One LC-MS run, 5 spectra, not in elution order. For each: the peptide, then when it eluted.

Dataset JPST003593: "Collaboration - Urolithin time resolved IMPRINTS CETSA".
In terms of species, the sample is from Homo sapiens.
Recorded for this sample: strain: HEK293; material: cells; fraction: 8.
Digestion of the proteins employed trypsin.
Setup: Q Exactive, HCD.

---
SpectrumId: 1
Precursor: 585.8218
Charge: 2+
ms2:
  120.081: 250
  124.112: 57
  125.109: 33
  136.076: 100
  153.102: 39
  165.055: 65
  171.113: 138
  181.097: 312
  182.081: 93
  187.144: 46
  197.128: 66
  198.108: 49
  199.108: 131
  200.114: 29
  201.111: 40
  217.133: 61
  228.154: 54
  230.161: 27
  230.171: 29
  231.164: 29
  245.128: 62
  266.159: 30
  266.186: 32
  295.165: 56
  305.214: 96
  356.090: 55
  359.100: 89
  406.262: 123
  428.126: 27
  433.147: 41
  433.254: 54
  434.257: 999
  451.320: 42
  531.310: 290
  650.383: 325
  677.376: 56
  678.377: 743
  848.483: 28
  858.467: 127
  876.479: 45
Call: (+304.21)-EPFPTIY, 95%
Annotated peaks:
120.081	imm. F
136.076	imm. Y
171.113	internal PT-CO
181.097	internal PT-H2O
182.081	y1
199.108	internal PT
217.133	internal PF-CO
245.128	internal PF
295.165	y2
305.214	cleaved tag
406.262	a1
434.257	b1
531.310	b2
650.383	a3
678.377	b3
848.483	a5
858.467	b5-H2O
876.479	b5
Recorded at 64.9 min

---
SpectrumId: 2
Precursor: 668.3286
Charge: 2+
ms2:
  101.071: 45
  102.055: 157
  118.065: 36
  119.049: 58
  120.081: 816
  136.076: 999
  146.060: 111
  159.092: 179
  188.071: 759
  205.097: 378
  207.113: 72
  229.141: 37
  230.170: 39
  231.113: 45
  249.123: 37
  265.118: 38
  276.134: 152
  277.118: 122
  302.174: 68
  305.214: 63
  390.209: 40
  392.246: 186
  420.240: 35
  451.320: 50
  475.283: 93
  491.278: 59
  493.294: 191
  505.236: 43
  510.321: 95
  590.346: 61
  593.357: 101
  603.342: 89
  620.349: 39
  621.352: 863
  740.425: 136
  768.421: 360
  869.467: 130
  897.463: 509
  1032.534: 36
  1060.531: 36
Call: (+304.21)-STQFEYAW, 99%
Annotated peaks:
101.071	imm. Q
102.055	imm. E
120.081	imm. F
136.076	imm. Y
159.092	imm. W
205.097	y1
249.123	internal FE-CO
276.134	y2
277.118	internal FE
305.214	cleaved tag
392.246	b1
475.283	b2-H2O
493.294	b2
593.357	a3
603.342	b3-H2O
621.352	b3
740.425	a4
768.421	b4
869.467	a5
897.463	b5
1032.534	a6
1060.531	b6
Recorded at 62.0 min

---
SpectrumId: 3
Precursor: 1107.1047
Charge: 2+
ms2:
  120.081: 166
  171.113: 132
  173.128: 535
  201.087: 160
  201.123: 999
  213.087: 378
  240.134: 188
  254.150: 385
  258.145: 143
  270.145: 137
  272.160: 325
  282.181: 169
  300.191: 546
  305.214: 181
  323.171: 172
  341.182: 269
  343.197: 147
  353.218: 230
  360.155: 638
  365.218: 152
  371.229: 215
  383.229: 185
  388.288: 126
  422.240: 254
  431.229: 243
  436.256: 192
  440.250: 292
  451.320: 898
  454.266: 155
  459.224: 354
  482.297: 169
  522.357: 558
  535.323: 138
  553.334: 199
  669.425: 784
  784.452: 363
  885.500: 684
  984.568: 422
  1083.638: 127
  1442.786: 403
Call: SLVASLAEPDFVVTDFAK(+304.21), 99%
Annotated peaks:
120.081	imm. F
171.113	internal VA
173.128	a2
201.087	internal AE
201.123	b2
213.087	internal PD
240.134	internal VAS-H2O
254.150	internal ASL-H2O
258.145	internal VAS
272.160	internal ASL
282.181	b3-H2O
300.191	b3
305.214	cleaved tag
343.197	internal ASLA
353.218	b4-H2O
360.155	internal PDF
371.229	b4
440.250	b5-H2O
451.320	y1
459.224	internal PDFV
522.357	y2
553.334	b6-H2O
669.425	y3
784.452	y4
885.500	y5
984.568	y6
1083.638	y7
1442.786	y10
Recorded at 69.4 min

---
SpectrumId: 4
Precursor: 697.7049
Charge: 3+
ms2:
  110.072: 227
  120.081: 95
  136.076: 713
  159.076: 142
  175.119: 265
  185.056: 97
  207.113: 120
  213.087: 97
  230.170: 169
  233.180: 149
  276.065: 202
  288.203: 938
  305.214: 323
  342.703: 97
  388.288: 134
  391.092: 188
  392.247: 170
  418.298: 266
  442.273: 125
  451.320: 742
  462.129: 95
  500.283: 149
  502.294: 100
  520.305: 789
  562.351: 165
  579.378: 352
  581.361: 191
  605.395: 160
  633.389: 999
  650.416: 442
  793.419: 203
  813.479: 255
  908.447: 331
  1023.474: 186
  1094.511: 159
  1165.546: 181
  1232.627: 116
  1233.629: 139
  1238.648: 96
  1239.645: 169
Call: (+304.21)-SQIC(+57.02)DN(+0.98)AALYAQK(+304.21), 99%
Annotated peaks:
136.076	imm. Y
276.065	internal C(+57.02)D
305.214	cleaved tag
391.092	internal C(+57.02)DN(+0.98)
392.247	b1
451.320	y1
462.129	internal C(+57.02)DN(+0.98)A
502.294	b2-H2O
520.305	b2
562.351	y2-NH3
579.378	y2
605.395	a3
633.389	b3
650.416	y3
793.419	b4
813.479	y4
908.447	b5
1023.474	b6
1094.511	b7
1165.546	b8
Recorded at 46.4 min

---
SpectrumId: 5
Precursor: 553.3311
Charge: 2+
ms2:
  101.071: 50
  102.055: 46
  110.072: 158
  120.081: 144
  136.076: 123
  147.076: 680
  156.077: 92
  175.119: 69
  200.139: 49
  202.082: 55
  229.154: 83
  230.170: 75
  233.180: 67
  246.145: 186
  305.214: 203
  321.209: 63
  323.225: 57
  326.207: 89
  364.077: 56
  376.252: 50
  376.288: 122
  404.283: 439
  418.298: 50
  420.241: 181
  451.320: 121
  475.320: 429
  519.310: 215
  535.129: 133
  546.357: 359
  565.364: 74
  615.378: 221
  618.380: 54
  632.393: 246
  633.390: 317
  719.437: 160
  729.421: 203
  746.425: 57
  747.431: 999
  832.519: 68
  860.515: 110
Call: (+304.21)-VAASNIVQ, 99%
Annotated peaks:
101.071	imm. Q
147.076	y1
202.082	internal SN
246.145	y2
305.214	cleaved tag
376.288	a1
404.283	b1
475.320	b2
546.357	b3
615.378	b4-H2O
633.390	b4
719.437	a5
729.421	b5-H2O
747.431	b5
832.519	a6
860.515	b6
Recorded at 44.9 min